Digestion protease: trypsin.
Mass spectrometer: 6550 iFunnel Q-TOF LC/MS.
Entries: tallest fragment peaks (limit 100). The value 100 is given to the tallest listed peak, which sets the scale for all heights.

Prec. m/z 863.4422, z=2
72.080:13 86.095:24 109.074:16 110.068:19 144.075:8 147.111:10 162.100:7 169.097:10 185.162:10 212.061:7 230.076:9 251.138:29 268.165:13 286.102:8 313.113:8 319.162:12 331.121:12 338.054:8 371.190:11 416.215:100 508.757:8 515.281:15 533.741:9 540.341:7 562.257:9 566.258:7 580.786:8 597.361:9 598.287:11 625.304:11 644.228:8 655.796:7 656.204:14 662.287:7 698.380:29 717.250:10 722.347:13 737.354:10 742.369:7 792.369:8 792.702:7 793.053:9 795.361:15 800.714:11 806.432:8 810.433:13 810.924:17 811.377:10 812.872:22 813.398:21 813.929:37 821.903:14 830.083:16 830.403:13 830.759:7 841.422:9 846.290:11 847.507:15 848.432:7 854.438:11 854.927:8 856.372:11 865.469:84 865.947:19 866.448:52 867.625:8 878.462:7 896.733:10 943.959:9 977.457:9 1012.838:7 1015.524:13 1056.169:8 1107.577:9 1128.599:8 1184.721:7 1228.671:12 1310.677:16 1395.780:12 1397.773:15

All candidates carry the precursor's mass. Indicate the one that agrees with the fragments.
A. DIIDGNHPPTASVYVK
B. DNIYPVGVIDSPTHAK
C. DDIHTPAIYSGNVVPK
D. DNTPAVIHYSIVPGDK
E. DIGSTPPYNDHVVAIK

D, namely DNTPAVIHYSIVPGDK.

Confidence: 0.99
Peak labels:
72.080  immonium V
86.095  immonium L/I
147.111  y1
230.076  b2
268.165  internal-PAV
313.113  b3-18
319.162  y3
331.121  b3
416.215  y4
515.281  y5
598.287  b6
698.380  y13(2+)
830.403  b8-18
848.432  b8
854.438  p-18(2+)
854.927  p-17(2+)
878.462  y8
1015.524  y9
1128.599  y10
1310.677  b12
1395.780  y13